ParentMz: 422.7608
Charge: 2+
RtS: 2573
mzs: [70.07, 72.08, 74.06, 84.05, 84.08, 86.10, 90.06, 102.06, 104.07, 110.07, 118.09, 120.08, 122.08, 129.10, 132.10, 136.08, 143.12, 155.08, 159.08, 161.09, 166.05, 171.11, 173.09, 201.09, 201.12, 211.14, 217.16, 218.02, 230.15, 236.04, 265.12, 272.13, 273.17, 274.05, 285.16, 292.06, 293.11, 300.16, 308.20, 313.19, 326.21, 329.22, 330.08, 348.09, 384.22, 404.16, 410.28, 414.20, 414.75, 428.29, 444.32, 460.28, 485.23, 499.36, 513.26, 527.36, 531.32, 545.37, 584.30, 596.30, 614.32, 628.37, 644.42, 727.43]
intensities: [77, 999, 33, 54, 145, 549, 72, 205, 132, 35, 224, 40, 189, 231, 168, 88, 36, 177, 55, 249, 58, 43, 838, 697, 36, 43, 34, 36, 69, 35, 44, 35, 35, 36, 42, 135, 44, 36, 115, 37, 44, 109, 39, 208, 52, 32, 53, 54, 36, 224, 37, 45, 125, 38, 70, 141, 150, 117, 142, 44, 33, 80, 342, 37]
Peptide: AEVTKVVV (0.99)
Modified residues: none; Calculated monoisotopic mass: 843.5066 Da; Error: +0.6 ppm; Bonds covered: 5 of 7; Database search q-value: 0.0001; From protein: Ribonucleoside-diphosphate reductase large subunit (RRM1, P23921); Protein positions: 467-474; Order taken from the database: A1-E2, K5-V6
Interpreted peaks: 118.09 (y1); 217.16 (y2); 444.32 (y4); 545.37 (y5); 201.09 (b2); 300.16 (b3); 628.37 (b6); 727.43 (b7); 527.36 (y5-H2O); 173.09 (a2); 329.22 (int. VTK); 428.29 (int. VTKV); 72.08 (V immonium); 74.06 (T immonium); 84.05 (E-H2O immonium); 84.08 (K-NH3 immonium); 102.06 (E immonium)

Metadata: Material from Homo sapiens was analysed. Conditions of this sample: strain: HMy2.C1R transfected with HLA-B*40:02; material: B lymphoblastoid cells; extract: HLA class I-bound peptides (W6/32 immunoaffinity, acid elution). Protease: none. Acquisition: HCD on Q Exactive.